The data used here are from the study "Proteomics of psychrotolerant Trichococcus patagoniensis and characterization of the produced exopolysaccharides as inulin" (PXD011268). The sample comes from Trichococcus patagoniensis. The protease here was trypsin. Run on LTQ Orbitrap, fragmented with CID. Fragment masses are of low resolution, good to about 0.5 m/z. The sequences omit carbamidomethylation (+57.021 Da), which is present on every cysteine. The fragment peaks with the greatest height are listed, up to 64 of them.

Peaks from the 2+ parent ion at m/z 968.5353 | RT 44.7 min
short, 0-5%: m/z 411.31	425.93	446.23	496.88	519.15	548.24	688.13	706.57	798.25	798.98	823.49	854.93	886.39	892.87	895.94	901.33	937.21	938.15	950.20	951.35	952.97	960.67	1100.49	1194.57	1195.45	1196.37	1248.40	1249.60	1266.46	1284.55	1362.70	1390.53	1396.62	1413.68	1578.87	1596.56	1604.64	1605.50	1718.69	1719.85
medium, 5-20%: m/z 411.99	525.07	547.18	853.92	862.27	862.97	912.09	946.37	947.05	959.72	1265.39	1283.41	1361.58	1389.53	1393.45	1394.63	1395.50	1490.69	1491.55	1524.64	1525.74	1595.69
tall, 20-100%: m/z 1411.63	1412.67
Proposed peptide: no confident match
Neutral mass: 1935.056 Da